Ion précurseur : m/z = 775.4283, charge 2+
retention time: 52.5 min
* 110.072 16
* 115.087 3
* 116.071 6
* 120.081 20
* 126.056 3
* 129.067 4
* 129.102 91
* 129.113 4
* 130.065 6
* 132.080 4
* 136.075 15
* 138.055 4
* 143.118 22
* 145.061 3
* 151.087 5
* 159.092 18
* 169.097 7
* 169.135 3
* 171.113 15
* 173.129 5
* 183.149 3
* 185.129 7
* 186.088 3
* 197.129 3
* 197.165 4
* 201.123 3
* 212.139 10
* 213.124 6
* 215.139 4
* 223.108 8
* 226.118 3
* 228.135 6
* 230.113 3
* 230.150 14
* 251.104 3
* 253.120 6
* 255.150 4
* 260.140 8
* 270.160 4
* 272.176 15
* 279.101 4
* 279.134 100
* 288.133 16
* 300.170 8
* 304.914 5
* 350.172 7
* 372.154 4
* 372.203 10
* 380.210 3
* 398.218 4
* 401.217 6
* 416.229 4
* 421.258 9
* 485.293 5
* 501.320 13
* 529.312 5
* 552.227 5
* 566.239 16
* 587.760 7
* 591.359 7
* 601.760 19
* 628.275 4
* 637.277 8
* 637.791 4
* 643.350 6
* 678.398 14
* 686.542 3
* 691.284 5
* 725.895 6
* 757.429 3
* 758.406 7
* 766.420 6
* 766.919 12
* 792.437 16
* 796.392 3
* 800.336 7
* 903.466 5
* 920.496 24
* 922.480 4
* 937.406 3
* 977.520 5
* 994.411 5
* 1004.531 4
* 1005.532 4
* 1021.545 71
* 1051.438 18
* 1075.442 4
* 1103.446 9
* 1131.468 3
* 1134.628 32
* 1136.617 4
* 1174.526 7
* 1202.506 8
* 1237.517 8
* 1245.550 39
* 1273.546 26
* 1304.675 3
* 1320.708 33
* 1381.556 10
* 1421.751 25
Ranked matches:
  KTWITQNSGIRFV [99%]
Mods: none
Chemical formula: C71H112N20O19
Calculated monoisotopic mass: 1548.8413 Da
Precursor error: +0.5 ppm
Matched intensity: 35%
Bond coverage: 10 of 12
Protein: Peptidase S1 domain-containing protein (HERILL_LOCUS9949, A0A7R8YWD4)
Location: 309-321
Protein's organism: Hermetia illucens
Observed mass: 1548.842 Da
Residues the ladder does not order: G9-I10, F12-V13
Marked peaks: 120.081 (Imm-F), 129.113 (Imm-R), 159.092 (Imm-W), 212.139 (b2-H2O), 213.124 (b2-NH3), 230.150 (b2), 398.218 (b3-H2O), 401.217 (internal TWI), 416.229 (b3), 421.258 (y3), 501.320 (a4), 529.312 (b4), 591.359 (y5), 643.350 (b11++), 678.398 (y6), 766.420 (precursor-H2O++), 766.919 (precursor-NH3++), 792.437 (y7), 903.466 (y8-NH3), 920.496 (y8), 1004.531 (y9-NH3), 1005.532 (y9-NH3 iso1), 1021.545 (y9), 1134.628 (y10), 1320.708 (y11), 1421.751 (y12)

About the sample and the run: Biological source: Hermetia illucens. The sample: material: whole larvae; time: fifth-instar larvae, 24 h after challenge; treatment: untreated control; extract: 8 M urea lysate, ultrafiltration filtrate (peptides). The peptides were not produced by a protease digestion step. Fragmentation: HCD; instrument: Q Exactive HF-X.